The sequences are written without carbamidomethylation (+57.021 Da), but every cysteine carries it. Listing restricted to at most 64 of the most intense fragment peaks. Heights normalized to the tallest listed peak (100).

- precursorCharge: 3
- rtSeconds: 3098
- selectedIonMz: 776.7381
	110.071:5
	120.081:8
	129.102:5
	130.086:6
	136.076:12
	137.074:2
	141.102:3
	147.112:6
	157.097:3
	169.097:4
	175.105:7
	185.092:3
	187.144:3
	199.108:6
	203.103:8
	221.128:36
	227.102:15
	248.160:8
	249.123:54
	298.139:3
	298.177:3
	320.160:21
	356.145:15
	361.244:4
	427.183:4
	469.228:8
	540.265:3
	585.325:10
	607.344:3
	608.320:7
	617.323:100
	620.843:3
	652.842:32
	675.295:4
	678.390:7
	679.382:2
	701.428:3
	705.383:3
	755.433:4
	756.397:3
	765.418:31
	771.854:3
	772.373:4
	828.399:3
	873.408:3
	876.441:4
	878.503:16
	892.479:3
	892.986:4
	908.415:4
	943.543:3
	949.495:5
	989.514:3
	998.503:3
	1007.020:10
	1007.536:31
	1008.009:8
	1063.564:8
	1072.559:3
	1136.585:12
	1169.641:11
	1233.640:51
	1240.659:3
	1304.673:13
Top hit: TTLDNSSTVHYAGLIHQLVMK, 90%
Modified residues: none
Theoretical neutral mass: 2327.1944 Da
Mass error: -0.8 ppm
Share of listed intensity explained: 14%
Order not shown by the fragments: S6-V9, H10-I15, H16-M20
Peak assignments:
| m/z | ion |
|---|---|
| 136.076 | imm. Y |
| 1007.020 | y18++ |
| 1063.564 | y19++ |
| 203.103 | b2 |
| 175.105 | a2 |
| 130.086 | y1-NH3 |
| 147.112 | y1 |
| 129.102 | y1-H2O |
| 110.071 | imm. H |
| 949.495 | y17++ |
| 892.986 | y16++ iso1 |
| 755.433 | y6 |
| 185.092 | b2-H2O |
| 705.383 | y12++ |
| 298.177 | b3-H2O |
| 998.503 | y18-NH3++ |
| 892.479 | y16++ |
Likely co-fragmented peptide: TFAPEEISAM[+15.9949]VLTK [z=2] - y2 248.160, b2 249.123, b3 320.160, y3 361.244, y5 607.344, b6 675.295, y6 678.390, y7 765.418, y8 878.503, y10 1136.585, y11 1233.640, y12 1304.673

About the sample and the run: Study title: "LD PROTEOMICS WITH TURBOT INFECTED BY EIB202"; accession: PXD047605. The material is from Scophthalmus maximus. Recorded for this sample: material: liver lipid droplets; time: 48 hours post-injection; treatment: PBS injection (control). The proteins were cleaved with trypsin. Instrument: Q Exactive HF, HCD.